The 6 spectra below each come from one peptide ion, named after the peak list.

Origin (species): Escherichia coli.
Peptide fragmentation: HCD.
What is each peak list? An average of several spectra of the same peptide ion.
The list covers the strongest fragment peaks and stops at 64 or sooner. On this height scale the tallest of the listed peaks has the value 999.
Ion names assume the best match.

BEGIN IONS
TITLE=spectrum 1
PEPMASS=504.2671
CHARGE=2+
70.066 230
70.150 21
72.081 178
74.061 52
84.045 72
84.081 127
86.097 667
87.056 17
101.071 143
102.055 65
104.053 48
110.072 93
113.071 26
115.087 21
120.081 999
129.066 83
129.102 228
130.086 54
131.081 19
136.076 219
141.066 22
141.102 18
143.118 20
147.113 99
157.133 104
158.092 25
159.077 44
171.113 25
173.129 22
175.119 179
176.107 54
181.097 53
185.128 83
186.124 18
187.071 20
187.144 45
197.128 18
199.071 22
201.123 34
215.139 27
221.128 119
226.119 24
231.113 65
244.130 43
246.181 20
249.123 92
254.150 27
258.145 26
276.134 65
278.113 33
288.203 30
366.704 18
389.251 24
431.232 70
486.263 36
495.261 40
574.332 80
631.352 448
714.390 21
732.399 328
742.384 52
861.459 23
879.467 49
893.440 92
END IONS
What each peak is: {"y1": 175.12, "y2": 288.20, "y3": 389.25, "y5": 574.33, "y6": 631.35, "y7": 732.40, "y7 2+": 366.70, "y8": 879.47, "b2": 129.07, "b3": 276.13, "y1-NH3": 158.09, "y4-NH3": 486.26, "y7-H2O": 714.39, "y8-H2O": 861.46, "y8-H2O 2+": 431.23, "a2": 101.07, "prec-H2O 2+": 495.26, "TG-CO internal": 131.08, "TG-H2O internal": 141.07, "TG internal": 159.08, "TI-CO internal": 187.14, "TI-H2O internal": 197.13, "TI internal": 215.14, "FT-CO internal": 221.13, "FT-H2O internal": 231.11, "FT internal": 249.12, "immonium T": 74.06, "immonium L/I": 86.10, "immonium N": 87.06, "immonium F": 120.08}
Candidate: GAFTGANTIR
Estimated confidence: 0.99
Mods: none | Molecular formula: C43H70N14O14 | Calculated monoisotopic mass: 1006.5196 Da | Explained intensity: 63%

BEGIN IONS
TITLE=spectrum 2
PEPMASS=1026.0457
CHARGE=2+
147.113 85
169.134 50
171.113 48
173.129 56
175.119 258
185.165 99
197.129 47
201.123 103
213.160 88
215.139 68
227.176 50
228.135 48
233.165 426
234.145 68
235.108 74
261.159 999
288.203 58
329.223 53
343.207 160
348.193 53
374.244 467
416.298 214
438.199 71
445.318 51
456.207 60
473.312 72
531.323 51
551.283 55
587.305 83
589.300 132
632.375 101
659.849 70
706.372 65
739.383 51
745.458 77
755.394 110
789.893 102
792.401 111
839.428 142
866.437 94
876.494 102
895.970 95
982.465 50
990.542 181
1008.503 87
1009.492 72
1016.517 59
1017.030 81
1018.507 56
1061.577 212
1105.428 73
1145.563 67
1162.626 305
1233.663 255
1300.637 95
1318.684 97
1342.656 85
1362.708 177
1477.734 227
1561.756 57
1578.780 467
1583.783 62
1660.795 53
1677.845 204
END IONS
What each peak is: {"y1": 175.12, "y2": 288.20, "y3": 416.30, "y4": 531.32, "y5": 632.38, "y6": 745.46, "y7": 876.49, "y10": 1162.63, "y11": 1233.66, "y12": 1362.71, "y13": 1477.73, "y14": 1578.78, "y14 2+": 789.89, "y15": 1677.85, "y15 2+": 839.43, "y16 2+": 895.97, "b2": 261.16, "b3": 374.24, "b4": 473.31, "y14-NH3": 1561.76, "a2": 233.17, "a4": 445.32, "VT-CO internal": 173.13, "IV-CO internal": 185.17, "LT-H2O internal": 197.13, "VT internal": 201.12, "IV internal": 213.16, "LT internal": 215.14, "LI internal": 227.18}
Candidate: FLIVTDEATANMLTDKLR
Estimated confidence: 0.99
Mods: none | Molecular formula: C90H151N23O29S | Calculated monoisotopic mass: 2050.0769 Da | Explained intensity: 65%

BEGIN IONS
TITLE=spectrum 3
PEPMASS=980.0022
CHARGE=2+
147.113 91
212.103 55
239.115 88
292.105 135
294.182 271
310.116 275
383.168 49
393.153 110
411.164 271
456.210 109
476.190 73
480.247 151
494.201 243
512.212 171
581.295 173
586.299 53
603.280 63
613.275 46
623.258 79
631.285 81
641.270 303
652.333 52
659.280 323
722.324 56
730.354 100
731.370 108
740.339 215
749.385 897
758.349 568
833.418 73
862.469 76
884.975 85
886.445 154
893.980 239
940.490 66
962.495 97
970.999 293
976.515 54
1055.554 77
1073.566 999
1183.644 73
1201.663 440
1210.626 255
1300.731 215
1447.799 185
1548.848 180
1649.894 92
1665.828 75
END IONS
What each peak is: {"y1": 147.11, "y2": 294.18, "y4": 480.25, "y5": 581.30, "y6": 652.33, "y7": 749.39, "y8": 862.47, "y9": 976.52, "y10": 1073.57, "y11": 1201.66, "y12": 1300.73, "y13": 1447.80, "y14": 1548.85, "y15": 1649.89, "y16 2+": 893.98, "b3": 310.12, "b4": 411.16, "b5": 512.21, "b6": 659.28, "b7": 758.35, "b8": 886.45, "b11": 1210.63, "b16": 1665.83, "b16 2+": 833.42, "y7-H2O": 731.37, "y10-H2O": 1055.55, "y11-H2O": 1183.64, "y16-H2O 2+": 884.98, "b3-H2O": 292.11, "b4-H2O": 393.15, "b5-H2O": 494.20, "b6-H2O": 641.27, "b7-H2O": 740.34, "a4": 383.17, "a6": 631.29, "a7": 730.35, "prec-H2O 2+": 971.00, "PN internal": 212.10, "HT internal": 239.12, "PATGE internal": 456.21, "PATGEF internal": 603.28}
Candidate: GDHTTFVKPNIPATGEFK
Estimated confidence: 0.99
Mods: none | Molecular formula: C89H135N23O27 | Calculated monoisotopic mass: 1957.9898 Da | Explained intensity: 95%

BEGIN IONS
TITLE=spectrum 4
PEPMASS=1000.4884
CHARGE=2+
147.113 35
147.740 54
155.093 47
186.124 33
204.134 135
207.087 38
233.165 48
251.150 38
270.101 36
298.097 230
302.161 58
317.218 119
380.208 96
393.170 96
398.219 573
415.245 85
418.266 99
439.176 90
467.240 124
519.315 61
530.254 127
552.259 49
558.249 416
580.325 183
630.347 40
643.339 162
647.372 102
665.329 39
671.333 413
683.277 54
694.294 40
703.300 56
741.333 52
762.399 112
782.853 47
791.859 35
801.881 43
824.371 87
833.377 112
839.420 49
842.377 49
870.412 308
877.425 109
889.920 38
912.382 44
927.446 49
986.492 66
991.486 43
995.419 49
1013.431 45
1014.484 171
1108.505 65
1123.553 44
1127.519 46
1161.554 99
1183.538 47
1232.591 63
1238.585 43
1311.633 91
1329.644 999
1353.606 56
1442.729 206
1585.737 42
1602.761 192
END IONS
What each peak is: {"y1": 147.11, "y2": 204.13, "y3": 317.22, "y4": 418.27, "y5": 519.32, "y6": 647.37, "y7": 762.40, "y8": 877.43, "y9": 1014.48, "y10": 1161.55, "y11": 1232.59, "y12": 1329.64, "y12 2+": 665.33, "y13": 1442.73, "y14": 1602.76, "y14 2+": 801.88, "y15 2+": 870.41, "b3": 398.22, "b4": 558.25, "b5": 671.33, "b7": 839.42, "b8": 986.49, "b9": 1123.55, "b10": 1238.59, "b11": 1353.61, "b12 2+": 741.33, "b13 2+": 791.86, "b14 2+": 842.38, "y2-H2O": 186.12, "y6-NH3": 630.35, "y12-H2O": 1311.63, "y14-NH3": 1585.74, "b3-H2O": 380.21, "b13-H2O 2+": 782.85, "b14-H2O 2+": 833.38, "b15-H2O 2+": 889.92, "a2": 233.17, "a4": 530.25, "a5": 643.34, "prec-H2O 2+": 991.49, "LH internal": 251.15, "HC(cam)-CO internal": 270.10, "HC(cam) internal": 298.10, "PAFHDD internal": 683.28}
Candidate: FLHC(cam)LPAFHDDQTTLGK
Estimated confidence: 0.99
Mods: carbamidomethylation on C4 | Molecular formula: C90H134N24O26S | Calculated monoisotopic mass: 1998.9622 Da | Explained intensity: 81%

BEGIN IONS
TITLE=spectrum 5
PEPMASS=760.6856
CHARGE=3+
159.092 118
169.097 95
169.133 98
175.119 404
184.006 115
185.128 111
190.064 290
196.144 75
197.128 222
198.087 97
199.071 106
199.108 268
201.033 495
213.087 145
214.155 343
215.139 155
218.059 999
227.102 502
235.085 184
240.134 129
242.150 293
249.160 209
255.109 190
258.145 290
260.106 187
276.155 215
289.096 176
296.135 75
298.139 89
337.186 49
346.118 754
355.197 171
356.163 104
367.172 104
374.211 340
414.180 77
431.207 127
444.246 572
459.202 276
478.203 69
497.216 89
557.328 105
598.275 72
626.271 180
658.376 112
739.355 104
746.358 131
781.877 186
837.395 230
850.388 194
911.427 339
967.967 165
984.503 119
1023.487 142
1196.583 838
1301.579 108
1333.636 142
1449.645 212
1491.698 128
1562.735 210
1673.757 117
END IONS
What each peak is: {"y2": 276.16, "y4": 444.25, "y5": 557.33, "y6": 658.38, "y8": 984.50, "y10": 1196.58, "y11": 1333.64, "y13": 1491.70, "y13 2+": 746.36, "y14": 1562.74, "y14 2+": 781.88, "y16 2+": 911.43, "y17 2+": 967.97, "b2": 218.06, "b3": 346.12, "b4": 459.20, "y2-H2O": 258.15, "y3-H2O": 355.20, "y15-NH3 2+": 837.40, "y18-NH3 2+": 1023.49, "a2": 190.06, "a4": 431.21, "AP internal": 169.10, "LA internal": 185.13, "TL-H2O internal": 197.13, "PE-CO internal": 199.11, "PD internal": 213.09, "QL-CO internal": 214.16, "TL internal": 215.14, "PE internal": 227.10, "QL internal": 242.15, "MQ internal": 260.11, "C(cam)Q internal": 289.10, "GTH internal": 296.14, "APE internal": 298.14, "AGTH internal": 367.17}
Candidate: GC(cam)QLMQAGTHPDYYTLAPEK
Estimated confidence: 0.99
Mods: carbamidomethylation on C2 | Molecular formula: C99H150N26O32S2 | Calculated monoisotopic mass: 2279.0351 Da | Explained intensity: 70%

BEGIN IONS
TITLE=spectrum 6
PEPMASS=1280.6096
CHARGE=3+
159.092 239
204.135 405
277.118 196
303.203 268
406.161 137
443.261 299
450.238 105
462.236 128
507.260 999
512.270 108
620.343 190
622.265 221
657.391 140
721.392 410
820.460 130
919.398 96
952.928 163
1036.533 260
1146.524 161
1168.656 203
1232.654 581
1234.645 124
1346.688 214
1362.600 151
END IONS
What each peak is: {"y2": 204.14, "y3": 303.20, "y4": 450.24, "y5": 507.26, "y6": 620.34, "y7": 721.39, "y8": 820.46, "y10": 1036.53, "y12": 1232.65, "y13": 1346.69, "b4": 462.24, "b5": 622.27, "b8": 919.40, "b10": 1146.52, "b12": 1362.60, "y5-CH4SO": 443.26, "y7-CH4SO": 657.39, "y12-CH4SO": 1168.66, "FE internal": 277.12, "FEE internal": 406.16, "PVSEV internal": 512.27, "immonium W": 159.09}
Candidate: FSLNC(cam)PEANLSEWEQVIFEEANPVSEVTIGM(ox)VGK
Estimated confidence: 0.90
Mods: carbamidomethylation on C5 and oxidation on M31 | Molecular formula: C169H259N41O57S2 | Calculated monoisotopic mass: 3838.8070 Da | Explained intensity: 95%